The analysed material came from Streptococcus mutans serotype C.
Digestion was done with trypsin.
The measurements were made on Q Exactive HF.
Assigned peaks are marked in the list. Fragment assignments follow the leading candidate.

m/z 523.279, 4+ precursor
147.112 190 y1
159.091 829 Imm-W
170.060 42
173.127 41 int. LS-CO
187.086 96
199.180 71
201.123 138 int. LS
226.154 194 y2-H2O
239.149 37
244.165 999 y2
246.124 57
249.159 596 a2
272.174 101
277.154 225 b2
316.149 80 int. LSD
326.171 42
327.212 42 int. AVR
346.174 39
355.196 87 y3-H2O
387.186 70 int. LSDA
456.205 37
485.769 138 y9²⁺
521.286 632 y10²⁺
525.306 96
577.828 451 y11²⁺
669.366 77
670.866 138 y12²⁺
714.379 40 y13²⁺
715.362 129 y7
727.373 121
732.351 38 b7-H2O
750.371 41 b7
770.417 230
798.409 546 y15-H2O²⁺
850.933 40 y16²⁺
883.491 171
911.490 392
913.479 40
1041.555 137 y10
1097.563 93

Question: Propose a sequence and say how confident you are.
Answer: YILSDASWIAVRPSGTEPK
Estimated probability: 99%

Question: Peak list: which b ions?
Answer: b2 and b7.

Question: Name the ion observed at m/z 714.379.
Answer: That peak, m/z 714.379, is y13²⁺: the last 13 residues (SWIAVRPSGTEPK), charge 2+.